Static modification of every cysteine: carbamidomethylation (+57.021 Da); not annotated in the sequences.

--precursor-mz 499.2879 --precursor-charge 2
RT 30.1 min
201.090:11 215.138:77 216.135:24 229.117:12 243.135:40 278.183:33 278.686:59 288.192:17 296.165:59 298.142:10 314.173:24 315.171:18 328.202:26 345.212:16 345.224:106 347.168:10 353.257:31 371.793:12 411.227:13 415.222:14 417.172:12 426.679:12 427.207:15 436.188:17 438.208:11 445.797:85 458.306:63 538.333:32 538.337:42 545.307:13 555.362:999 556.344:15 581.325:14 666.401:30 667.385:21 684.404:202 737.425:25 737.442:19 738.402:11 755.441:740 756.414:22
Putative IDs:
1) EIAEPLGIR (confident, 99%)
Mods: none
Molecular formula: C44H76N12O14
Theoretical neutral mass: 996.5604 Da
Backbone bonds with an ion: 5 of 8
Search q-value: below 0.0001
Species: Brucella abortus
Interpreted peaks:
215.14,a2
243.14,b2
278.18,y5^2
296.17,b3-H2O
298.14,internal-AEP
314.17,b3
328.20,y3-NH3
345.22,y3
411.23,internal-IAEP
458.31,y4
538.33,y5-NH3
555.36,y5
666.40,y6-H2O
667.39,y6-NH3
684.40,y6
737.43,y7-H2O
738.40,y7-NH3
755.44,y7

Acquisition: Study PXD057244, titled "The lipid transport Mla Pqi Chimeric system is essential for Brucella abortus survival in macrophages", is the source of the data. The sample material stems from Brucella abortus. Conditions of this sample: material: cell lysate; extract: Strep-tag affinity pull-down of MpcA (MagStrep XT beads). Digestion protease: trypsin. Tandem mass spectra were obtained on timsTOF Pro.